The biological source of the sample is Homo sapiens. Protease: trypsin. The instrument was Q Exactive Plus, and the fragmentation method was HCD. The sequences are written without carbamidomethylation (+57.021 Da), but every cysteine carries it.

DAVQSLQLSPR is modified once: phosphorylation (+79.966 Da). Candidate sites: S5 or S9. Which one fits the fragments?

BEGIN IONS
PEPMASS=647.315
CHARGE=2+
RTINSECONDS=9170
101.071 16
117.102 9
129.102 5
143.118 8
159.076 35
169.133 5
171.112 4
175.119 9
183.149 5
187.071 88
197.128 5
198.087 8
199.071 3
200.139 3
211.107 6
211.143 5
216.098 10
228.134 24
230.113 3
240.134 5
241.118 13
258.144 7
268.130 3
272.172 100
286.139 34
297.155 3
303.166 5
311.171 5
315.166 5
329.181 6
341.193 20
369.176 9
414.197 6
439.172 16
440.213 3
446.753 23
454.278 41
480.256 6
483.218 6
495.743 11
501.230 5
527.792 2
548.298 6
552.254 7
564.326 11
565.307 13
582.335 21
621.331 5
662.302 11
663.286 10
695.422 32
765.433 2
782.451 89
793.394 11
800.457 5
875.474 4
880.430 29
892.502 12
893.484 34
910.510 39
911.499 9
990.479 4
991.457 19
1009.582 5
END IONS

The peptide is DAVQSLQLS(ph)PR, with the modification on S9. Supporting ion data: y3 at 439.172, y4 at 552.254 and y6 at 793.394. Fit: S9, not S5.

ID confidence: 99%
Peak identities:
175.119  y1
272.172  y2
439.172  y3
552.254  y4
793.394  y6
880.430  y7
187.071  b2
286.139  b3
414.197  b4
501.230  b5
341.193  y3-H3PO4
454.278  y4-H3PO4
582.335  y5-H3PO4
662.302  y5-H2O
663.286  y5-NH3
695.422  y6-H3PO4
782.451  y7-H3PO4
910.510  y8-H3PO4
990.479  y8-H2O
991.457  y8-NH3
495.743  y8-H2O++
1009.582  y9-H3PO4
268.130  b3-H2O
483.218  b5-H2O
159.076  a2
258.144  a3
143.118  int AV-CO
171.112  int AV
198.087  int QS-H2O
200.139  int VQ-CO
216.098  int QS
228.134  int VQ
297.155  int VQS-H2O
311.171  int QSL-H2O
315.166  int VQS
329.181  int QSL
101.071  imm Q